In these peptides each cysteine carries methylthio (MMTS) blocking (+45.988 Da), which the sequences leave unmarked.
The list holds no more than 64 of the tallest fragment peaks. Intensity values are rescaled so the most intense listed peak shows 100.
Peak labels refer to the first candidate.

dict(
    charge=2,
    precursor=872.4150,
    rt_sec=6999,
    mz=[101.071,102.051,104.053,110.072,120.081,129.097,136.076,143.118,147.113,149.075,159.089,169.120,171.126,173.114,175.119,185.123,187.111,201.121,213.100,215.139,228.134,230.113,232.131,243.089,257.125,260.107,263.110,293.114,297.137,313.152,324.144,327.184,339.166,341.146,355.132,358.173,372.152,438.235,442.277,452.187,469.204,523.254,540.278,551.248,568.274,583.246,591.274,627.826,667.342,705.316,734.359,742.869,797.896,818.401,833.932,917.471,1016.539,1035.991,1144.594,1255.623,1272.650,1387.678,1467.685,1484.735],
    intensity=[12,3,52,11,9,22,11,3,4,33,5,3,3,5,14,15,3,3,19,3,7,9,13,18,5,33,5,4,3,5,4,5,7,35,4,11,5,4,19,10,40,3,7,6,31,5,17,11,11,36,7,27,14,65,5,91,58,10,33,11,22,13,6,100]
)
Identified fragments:
  175.119 y1 +R
  442.277 y4 +PLG
  591.274 y5 +C
  705.316 y6 +N
  818.401 y7 +L
  917.471 y8 +V
  1016.539 y9 +V
  1144.594 y10 +Q
  1272.650 y11 +Q
  1387.678 y12 +D
  1484.735 y13 +P
  742.869 y13++
  260.107 b2 +MQ
  1255.623 y11-NH3
  734.359 y13-NH3++
  797.896 y14-H2O++
  228.134 internal-QV
  257.125 internal-QQ
  341.146 internal-QPD
  372.152 internal-DQQ
  469.204 internal-QPDQ
  568.274 internal-PDQQV
  667.342 internal-PDQQVV
  101.071 imm(Q)
  104.053 imm(M)
Plausible peptides:
1. MQPDQQVVLNCPLGR	highly likely, 90%
Formula: C72H122N22O22S3
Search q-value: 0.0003
Protein: Vasodilator stimulated phosphoprotein (VASP, A0A8V0Y1D6)
Position in protein: 54-68
Organism: Gallus gallus
Residues the ladder does not order: M1-Q2, P12-G14

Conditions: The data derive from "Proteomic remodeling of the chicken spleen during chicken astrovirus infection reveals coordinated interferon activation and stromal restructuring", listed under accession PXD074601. Sample from Gallus gallus. Sample conditions: strain: specific-pathogen-free White Leghorn; material: spleen; time: 4 days post-infection. Proteins were proteolysed with trypsin. Spectrometer: Q Exactive.